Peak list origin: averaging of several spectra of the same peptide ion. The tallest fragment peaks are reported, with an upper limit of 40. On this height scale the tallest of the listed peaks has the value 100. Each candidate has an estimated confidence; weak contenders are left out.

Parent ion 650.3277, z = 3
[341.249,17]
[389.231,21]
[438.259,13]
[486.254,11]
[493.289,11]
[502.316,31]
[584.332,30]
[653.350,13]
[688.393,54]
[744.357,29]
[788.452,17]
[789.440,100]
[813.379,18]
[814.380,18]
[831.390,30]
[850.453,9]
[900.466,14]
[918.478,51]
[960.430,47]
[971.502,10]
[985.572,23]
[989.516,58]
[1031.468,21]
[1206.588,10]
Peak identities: 389.23 -> y3, 502.32 -> y4, 688.39 -> y5, 789.44 -> y6, 918.48 -> y7, 989.52 -> y8, 341.25 -> b3, 584.33 -> b5, 744.36 -> b6, 831.39 -> b7, 960.43 -> b8, 1031.47 -> b9, 900.47 -> y7-H2O, 971.50 -> y8-H2O, 486.25 -> y8-H2O^2+, 813.38 -> b7-H2O, 814.38 -> b7-H2O isotope
Best hit: KVINEC[+57.0215]SEAETWLIEK
Confidence: 99%
PTMs: carbamidomethylation on C6 | Explained intensity: 85% | Stretches of unproven order: K1-I3, N4-E5, I14-K16

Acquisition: Sampled organism(s): Zea mays. Peptide fragmentation: CID.